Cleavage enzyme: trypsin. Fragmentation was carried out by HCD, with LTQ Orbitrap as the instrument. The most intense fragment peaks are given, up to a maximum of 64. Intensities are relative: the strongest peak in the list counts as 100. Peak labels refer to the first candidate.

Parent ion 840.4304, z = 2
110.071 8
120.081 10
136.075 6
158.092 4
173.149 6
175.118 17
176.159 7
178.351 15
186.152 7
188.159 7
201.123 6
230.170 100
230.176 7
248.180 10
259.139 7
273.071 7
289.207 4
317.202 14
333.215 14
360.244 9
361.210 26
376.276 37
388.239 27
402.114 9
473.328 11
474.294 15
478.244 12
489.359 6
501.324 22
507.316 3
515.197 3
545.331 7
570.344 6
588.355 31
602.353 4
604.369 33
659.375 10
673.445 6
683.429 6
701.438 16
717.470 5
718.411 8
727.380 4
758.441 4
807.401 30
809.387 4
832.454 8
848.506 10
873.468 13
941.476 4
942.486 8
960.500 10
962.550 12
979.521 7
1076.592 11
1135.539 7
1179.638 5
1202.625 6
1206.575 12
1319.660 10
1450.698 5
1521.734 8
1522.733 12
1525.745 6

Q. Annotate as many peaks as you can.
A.
y1 +R	175.118
y4 +AMT	478.244
y7 +SLE	807.401
y11	1135.539
y12 +A	1206.575
y13 +L	1319.660
b1 +(tmt)-M	361.210
b2 +L	474.294
b3 +A	545.331
b4 +G	602.353
b5 +G	659.375
b6 +V	758.441
b7 +D	873.468
b8 +S	960.500
b10 +LE	1202.625
y1-NH3	158.092
y2-NH3	259.139
b8-H2O	942.486
a1	333.215
tag ion	230.170

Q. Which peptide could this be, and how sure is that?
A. (tmt)-MLAGGVDSLEAMTR
Match probability: 99%

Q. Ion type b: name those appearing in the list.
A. b1, b2, b3, b4, b5, b6, b7, b8 and b10.

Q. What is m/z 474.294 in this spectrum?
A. The signal at m/z 474.294 corresponds to b2, namely the first 2 residues (ML), charge 1+.

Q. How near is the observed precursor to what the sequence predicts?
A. m/z (calc) = 840.4365; error = -7.3 ppm.

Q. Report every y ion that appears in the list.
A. y1, y4, y7, y11, y12 and y13.